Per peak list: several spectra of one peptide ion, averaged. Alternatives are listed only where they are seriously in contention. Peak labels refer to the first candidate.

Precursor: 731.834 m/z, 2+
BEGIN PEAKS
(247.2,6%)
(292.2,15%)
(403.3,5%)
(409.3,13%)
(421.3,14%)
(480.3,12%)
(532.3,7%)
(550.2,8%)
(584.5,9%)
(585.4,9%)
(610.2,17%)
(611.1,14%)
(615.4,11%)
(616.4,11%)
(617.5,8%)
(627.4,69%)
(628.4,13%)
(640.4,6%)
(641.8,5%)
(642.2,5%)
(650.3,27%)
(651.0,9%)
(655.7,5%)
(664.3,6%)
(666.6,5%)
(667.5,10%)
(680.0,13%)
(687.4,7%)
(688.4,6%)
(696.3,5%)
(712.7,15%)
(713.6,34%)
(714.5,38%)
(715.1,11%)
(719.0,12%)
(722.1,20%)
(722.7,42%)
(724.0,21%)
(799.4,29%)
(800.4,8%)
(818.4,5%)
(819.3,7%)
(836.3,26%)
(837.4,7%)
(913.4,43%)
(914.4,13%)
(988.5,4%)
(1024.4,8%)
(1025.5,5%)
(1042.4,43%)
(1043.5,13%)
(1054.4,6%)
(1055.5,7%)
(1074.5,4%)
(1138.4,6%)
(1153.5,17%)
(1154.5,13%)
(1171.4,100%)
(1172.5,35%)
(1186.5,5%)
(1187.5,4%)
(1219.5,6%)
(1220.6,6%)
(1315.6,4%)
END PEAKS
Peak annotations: 292.2 [b2+] | 403.3 [b3-H2O+] | 409.3 [y3+] | 421.3 [b3+] | 480.3 [y4+] | 532.3 [b4-H2O+] | 550.2 [b4+] | 610.2 [y5-NH3+] | 627.4 [y5+] | 628.4 [y5+ isotope] | 650.3 [y11++] | 664.3 [b5+] | 722.7 [precursor-H2O++] | 799.4 [y7+] | 800.4 [y7+ isotope] | 818.4 [b7-H2O+] | 819.3 [b7-NH3+] | 836.3 [b7+] | 837.4 [b7+ isotope] | 913.4 [y8+] | 914.4 [y8+ isotope] | 1024.4 [y9-H2O+] | 1042.4 [y9+] | 1043.5 [y9+ isotope] | 1054.4 [b9+] | 1153.5 [y10-H2O+] | 1154.5 [y10-H2O+ isotope] | 1171.4 [y10+] | 1172.5 [y10+ isotope]
Leading candidate: YKEENGDFASFR (prob. 0.99)
Molecular formula: C65H91N17O22 | Calculated mass: 1461.6525 Da | Intensity explained: 64% | Bonds covered: 8 of 11 | Residues whose order the peaks leave open: G6-D7, S10-R12

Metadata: Species sampled: Rattus norvegicus. Precursor fragmentation: CID. Fragments were measured at unit resolution, so match them within 0.5 m/z.